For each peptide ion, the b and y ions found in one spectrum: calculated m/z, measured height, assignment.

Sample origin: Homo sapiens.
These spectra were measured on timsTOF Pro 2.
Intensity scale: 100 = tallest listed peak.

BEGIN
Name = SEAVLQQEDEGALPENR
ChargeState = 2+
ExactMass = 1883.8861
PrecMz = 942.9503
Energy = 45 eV
• 387.187 | 37% (b(4))
• 500.271 | 35% (b(5))
• 515.257 | 40% (y(4))
• 628.330 | 42% (b(6))
• 628.341 | 62% (y(5))
• 756.389 | 40% (b(7))
• 885.431 | 26% (b(8))
• 1000.458 | 43% (b(9))
• 1000.469 | 15% (y(9))
• 1186.522 | 100% (b(11))
• 1257.571 | 48% (y(11))
END

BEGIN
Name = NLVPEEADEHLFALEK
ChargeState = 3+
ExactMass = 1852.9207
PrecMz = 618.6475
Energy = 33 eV
• 228.134 | 100% (b(2))
• 327.203 | 59% (b(3))
• 389.239 | 34% (y(3))
• 460.277 | 53% (y(4))
• 493.769 | 61% (y(8)++)
• 607.345 | 55% (y(5))
• 720.429 | 72% (y(6))
• 764.370 | 5% (y(13)++)
• 857.488 | 50% (y(7))
• 1101.557 | 47% (y(9))
END

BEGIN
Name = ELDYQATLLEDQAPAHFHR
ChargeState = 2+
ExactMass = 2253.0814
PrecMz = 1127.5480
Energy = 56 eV
• 521.224 | 52% (b(4))
• 596.305 | 30% (y(4))
• 649.283 | 40% (b(5))
• 764.395 | 54% (y(6))
• 821.368 | 63% (b(7))
• 835.432 | 42% (y(7))
• 963.491 | 47% (y(8))
• 1078.518 | 100% (y(9))
• 1176.578 | 46% (b(10))
• 1207.560 | 37% (y(10))
END

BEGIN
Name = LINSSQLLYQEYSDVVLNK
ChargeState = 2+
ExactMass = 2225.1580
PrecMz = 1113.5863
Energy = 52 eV
• 261.156 | 75% (y(2))
• 374.240 | 100% (y(3))
• 428.250 | 13% (b(4))
• 473.308 | 65% (y(4))
• 515.282 | 33% (b(5))
• 643.341 | 34% (b(6))
• 687.404 | 27% (y(6))
• 756.425 | 61% (b(7))
• 774.436 | 32% (y(7))
• 869.509 | 42% (b(8))
• 937.499 | 35% (y(8))
• 1032.572 | 29% (b(9))
• 1066.542 | 96% (y(9))
• 1160.631 | 57% (b(10))
• 1194.600 | 46% (y(10))
• 1289.674 | 34% (b(11))
• 1357.663 | 68% (y(11))
END

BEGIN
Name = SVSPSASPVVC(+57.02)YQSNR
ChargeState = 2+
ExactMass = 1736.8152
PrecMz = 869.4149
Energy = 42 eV
• 371.193 | 52% (b(4))
• 376.194 | 36% (y(3))
• 458.225 | 13% (b(5))
• 529.262 | 44% (b(6))
• 616.294 | 100% (b(7))
• 667.316 | 40% (y(5))
• 713.346 | 61% (b(8))
• 827.346 | 39% (y(6))
• 911.483 | 27% (b(10))
• 926.415 | 66% (y(7))
• 1025.483 | 41% (y(8))
• 1122.536 | 33% (y(9))
• 1209.568 | 36% (y(10))
• 1280.605 | 19% (y(11))
• 1464.690 | 25% (y(13))
END

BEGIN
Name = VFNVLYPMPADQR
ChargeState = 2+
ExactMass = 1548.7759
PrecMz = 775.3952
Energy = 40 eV
• 460.255 | 100% (b(4))
• 586.294 | 42% (y(5))
• 736.403 | 91% (b(6))
• 814.388 | 75% (y(7))
• 977.451 | 72% (y(8))
• 1090.535 | 24% (y(9))
• 1189.603 | 67% (y(10))
END

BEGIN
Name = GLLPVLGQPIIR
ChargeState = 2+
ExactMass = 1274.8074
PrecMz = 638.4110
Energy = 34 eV
• 381.250 | 32% (b(4))
• 480.318 | 68% (b(5))
• 498.340 | 25% (y(4))
• 626.398 | 34% (y(5))
• 650.424 | 31% (b(7))
• 683.420 | 33% (y(6))
• 778.482 | 22% (b(8))
• 796.504 | 100% (y(7))
• 895.572 | 16% (y(8))
• 992.625 | 45% (y(9))
END

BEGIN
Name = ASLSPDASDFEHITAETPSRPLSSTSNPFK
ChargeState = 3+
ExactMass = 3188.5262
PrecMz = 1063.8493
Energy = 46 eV
• 272.160 | 59% (b(3))
• 359.193 | 46% (b(4))
• 391.234 | 49% (y(3))
• 456.245 | 59% (b(5))
• 592.309 | 100% (y(5))
• 642.309 | 43% (b(7))
• 759.899 | 78% (y(14)++)
• 844.368 | 62% (b(9))
• 859.939 | 49% (y(16)++)
• 910.463 | 69% (y(17)++)
• 1100.056 | 36% (y(20)++)
• 1173.590 | 33% (y(21)++)
• 1231.103 | 40% (y(22)++)
• 1274.619 | 72% (y(23)++)
• 1370.622 | 13% (b(13))
• 1400.157 | 80% (b(27)++)
• 1416.178 | 66% (y(26)++)
• 1459.694 | 33% (y(27)++)
END

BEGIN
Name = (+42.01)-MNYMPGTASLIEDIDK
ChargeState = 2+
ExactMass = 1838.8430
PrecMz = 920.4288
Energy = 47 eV
• 262.140 | 55% (y(2))
• 375.224 | 47% (y(3))
• 451.165 | 100% (b(3))
• 679.258 | 63% (b(5))
• 845.461 | 29% (y(7))
• 1003.531 | 51% (y(9))
• 1258.652 | 34% (y(12))
• 1389.693 | 30% (y(13))
END

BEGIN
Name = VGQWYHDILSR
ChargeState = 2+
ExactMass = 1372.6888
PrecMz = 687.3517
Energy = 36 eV
• 285.156 | 50% (b(3))
• 375.235 | 45% (y(3))
• 471.235 | 73% (b(4))
• 603.346 | 40% (y(5))
• 740.405 | 77% (y(6))
• 886.384 | 42% (b(7))
• 903.468 | 100% (y(7))
• 999.468 | 55% (b(8))
• 1089.548 | 45% (y(8))
END

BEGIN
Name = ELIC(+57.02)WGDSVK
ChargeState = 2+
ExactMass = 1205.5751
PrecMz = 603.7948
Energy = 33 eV
• 243.134 | 42% (b(2))
• 356.218 | 68% (b(3))
• 448.240 | 53% (y(4))
• 505.262 | 76% (y(5))
• 516.249 | 17% (b(4))
• 691.341 | 100% (y(6))
• 702.328 | 43% (b(5))
• 851.372 | 20% (y(7))
• 964.456 | 30% (y(8))
• 1077.540 | 44% (y(9))
END

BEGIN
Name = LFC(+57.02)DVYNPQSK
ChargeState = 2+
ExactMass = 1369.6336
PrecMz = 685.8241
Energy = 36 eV
• 459.256 | 75% (y(4))
• 573.299 | 76% (y(5))
• 635.286 | 32% (b(5))
• 736.362 | 100% (y(6))
• 950.458 | 59% (y(8))
• 1110.488 | 81% (y(9))
END